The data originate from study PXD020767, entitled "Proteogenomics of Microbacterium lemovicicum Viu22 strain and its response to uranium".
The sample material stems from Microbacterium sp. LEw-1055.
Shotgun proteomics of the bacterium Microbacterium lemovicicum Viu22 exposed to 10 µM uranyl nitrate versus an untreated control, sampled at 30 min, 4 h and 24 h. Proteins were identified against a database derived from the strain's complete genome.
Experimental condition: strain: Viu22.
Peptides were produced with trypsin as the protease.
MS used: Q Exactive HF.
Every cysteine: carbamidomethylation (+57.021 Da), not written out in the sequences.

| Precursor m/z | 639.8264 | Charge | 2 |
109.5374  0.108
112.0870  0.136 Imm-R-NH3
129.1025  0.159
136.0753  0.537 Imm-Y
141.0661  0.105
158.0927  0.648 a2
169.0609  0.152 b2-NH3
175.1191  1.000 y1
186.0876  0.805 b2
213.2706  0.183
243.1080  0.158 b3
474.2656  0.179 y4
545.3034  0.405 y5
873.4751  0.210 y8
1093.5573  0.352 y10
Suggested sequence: NAGYNTLAGLER - near certain
Modified residues: none
Chemical formula: C54H87N17O19
Calculated mass: 1277.6364 Da
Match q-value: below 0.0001
Order not shown by the fragments: N1-A2, N5-L7, G9-E11